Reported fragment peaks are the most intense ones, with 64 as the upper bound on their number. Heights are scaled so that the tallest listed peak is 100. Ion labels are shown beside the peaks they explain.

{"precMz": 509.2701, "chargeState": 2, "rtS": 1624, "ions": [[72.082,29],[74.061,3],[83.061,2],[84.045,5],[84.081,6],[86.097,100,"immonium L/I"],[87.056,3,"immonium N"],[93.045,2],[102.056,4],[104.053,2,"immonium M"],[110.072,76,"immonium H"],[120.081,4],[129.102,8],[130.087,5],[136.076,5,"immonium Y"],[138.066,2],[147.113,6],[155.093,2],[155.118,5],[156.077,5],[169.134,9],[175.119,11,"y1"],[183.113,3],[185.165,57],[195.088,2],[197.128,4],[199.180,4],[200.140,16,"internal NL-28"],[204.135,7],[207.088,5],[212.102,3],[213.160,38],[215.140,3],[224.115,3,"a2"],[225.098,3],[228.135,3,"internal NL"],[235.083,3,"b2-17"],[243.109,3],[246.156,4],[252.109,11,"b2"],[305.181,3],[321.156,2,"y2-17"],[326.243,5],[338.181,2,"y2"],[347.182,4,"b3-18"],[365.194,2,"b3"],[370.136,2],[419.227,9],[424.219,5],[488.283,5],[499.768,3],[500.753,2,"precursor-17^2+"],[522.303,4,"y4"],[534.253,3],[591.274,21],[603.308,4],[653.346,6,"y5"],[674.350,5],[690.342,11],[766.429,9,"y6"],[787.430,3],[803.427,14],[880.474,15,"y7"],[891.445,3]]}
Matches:
- HNLMAIYR - 0.99
Mods: none | Chemical formula: C45H72N14O11S | Calculated mass: 1016.5226 Da | Error: +3.0 ppm | Bonds covered: 6 of 7 | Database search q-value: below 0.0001 | Precursor neutral mass: 1016.526 Da | Order not shown by the fragments: A5-I6

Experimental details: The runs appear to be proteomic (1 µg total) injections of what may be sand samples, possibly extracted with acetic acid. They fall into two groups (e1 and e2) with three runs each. Digested with trypsin. Fragment ions were generated by HCD.